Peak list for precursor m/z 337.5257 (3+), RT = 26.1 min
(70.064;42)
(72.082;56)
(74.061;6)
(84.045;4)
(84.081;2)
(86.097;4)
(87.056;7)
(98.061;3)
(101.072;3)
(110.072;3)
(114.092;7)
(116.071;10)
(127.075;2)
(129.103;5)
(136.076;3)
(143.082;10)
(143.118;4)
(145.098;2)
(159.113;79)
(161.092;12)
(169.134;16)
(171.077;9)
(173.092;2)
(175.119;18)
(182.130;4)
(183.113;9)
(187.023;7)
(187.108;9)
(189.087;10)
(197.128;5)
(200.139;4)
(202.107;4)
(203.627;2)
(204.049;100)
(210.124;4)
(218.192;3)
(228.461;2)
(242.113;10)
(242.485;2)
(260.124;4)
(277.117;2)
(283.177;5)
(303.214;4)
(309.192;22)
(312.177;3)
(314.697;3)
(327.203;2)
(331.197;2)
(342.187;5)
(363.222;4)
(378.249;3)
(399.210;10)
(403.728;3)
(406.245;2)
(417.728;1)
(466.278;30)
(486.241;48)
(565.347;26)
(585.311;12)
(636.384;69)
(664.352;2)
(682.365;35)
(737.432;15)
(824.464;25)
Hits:
* SVSTAVYKR - 0.99
Modified residues: none | Formula: C44H75N13O14 | Matched intensity: 49% | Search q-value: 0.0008 | Precursor neutral mass: 1009.555 Da
Peak identities: a2 at 159.113, y5 at 636.384, immonium V at 72.082, y3 at 466.278, y4 at 565.347, y7 at 824.464, y1 at 175.119, y6 at 737.432, internal ST-CO at 161.092, internal STA-H2O at 242.113, internal ST at 189.087, b2 at 187.108, internal ST-H2O at 171.077, immonium T at 74.061, y4 2+ at 283.177, internal STA at 260.124, y2 at 303.214, immonium Y at 136.076, y7-H2O 2+ at 403.728, internal TA-CO at 145.098, internal TA at 173.092, immonium K-NH3 at 84.081

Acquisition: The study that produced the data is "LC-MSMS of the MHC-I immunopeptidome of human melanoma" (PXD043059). The origin of the sample is Homo sapiens. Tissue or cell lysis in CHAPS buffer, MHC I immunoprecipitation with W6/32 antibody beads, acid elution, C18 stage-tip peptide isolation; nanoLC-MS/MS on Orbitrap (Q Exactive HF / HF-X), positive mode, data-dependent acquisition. Protease treatment was omitted before the peptides were measured.